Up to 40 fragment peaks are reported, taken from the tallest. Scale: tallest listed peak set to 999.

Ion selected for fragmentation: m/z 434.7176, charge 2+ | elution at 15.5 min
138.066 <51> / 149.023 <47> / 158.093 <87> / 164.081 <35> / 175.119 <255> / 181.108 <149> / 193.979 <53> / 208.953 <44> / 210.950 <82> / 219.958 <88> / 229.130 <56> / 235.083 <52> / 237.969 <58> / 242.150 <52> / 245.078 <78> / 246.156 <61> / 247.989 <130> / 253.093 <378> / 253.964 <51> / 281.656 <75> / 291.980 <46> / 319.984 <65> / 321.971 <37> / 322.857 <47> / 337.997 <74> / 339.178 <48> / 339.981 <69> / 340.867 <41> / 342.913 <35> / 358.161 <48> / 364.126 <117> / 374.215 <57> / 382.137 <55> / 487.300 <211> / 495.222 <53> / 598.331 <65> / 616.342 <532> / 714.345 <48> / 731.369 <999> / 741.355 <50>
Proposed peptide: HDELQAR
Reliability: almost certain, 99%
Mods: none
Calculated monoisotopic mass: 867.4199 Da
Species: Salpingoeca rosetta
Residues the ladder does not order: none
Ions assigned: 175.119 y1, 246.156 y2, 374.215 y3, 487.300 y4, 616.342 y5, 731.369 y6, 253.093 b2, 382.137 b3, 495.222 b4, 158.093 y1-17, 229.130 y2-17, 598.331 y5-18, 714.345 y6-17, 235.083 b2-18, 364.126 b3-18, 242.150 int. LQ, 245.078 int. DE, 358.161 int. DEL

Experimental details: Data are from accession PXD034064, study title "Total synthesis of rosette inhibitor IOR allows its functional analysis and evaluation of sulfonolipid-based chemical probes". Digest: trypsin.